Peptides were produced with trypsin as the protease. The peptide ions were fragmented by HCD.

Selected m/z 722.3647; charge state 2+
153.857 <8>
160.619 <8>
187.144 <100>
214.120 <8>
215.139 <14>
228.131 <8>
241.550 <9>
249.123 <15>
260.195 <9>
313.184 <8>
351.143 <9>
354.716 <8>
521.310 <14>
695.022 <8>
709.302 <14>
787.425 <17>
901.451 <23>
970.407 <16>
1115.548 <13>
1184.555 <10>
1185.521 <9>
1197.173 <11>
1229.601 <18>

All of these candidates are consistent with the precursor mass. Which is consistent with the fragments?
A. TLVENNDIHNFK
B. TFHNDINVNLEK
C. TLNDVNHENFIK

Result: C, TLNDVNHENFIK.

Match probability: 99%
Marked peaks: a2 = 187.144 | int VN = 214.120 | b2 = 215.139 | int LN = 228.131 | y2 = 260.195 | y4 = 521.310 | y6 = 787.425 | y7 = 901.451 | y9 = 1115.548 | b10 = 1184.555 | y10 = 1229.601